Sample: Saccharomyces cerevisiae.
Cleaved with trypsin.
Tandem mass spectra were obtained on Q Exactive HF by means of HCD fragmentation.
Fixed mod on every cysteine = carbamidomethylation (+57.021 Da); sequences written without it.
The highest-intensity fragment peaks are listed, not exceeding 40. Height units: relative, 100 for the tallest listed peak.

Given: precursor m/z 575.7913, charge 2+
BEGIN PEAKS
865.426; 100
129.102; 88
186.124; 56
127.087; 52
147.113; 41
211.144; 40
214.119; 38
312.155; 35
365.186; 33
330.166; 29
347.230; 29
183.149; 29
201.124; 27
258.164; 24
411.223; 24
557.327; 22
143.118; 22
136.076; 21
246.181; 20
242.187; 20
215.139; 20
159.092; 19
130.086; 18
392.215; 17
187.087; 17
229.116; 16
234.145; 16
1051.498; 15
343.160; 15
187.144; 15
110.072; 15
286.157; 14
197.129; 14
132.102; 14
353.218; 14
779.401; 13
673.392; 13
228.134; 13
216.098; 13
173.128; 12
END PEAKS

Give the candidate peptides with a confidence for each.
VWGSETVASSK
Confidence: very strong

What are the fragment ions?
147.113 y1+, 234.145 y2+, 392.215 y4+, 865.426 y9+, 1051.498 y10+, 286.157 b2+, 129.102 y1-H2O+, 130.086 y1-NH3+, 258.164 a2+, 312.155 int(ETV-H2O), 330.166 int(ETV), 159.092 imm(W)

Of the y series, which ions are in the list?
y1, y2, y4, y9 and y10.

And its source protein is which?
Large ribosomal subunit protein uL4A (RPL4A, P10664), residues 261 to 271; it is shared, with other genes numbering 1.

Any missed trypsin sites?
Missed sites: 0.

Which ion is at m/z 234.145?
The signal at m/z 234.145 is annotated y2+: the last 2 residues (SK), charge 1+.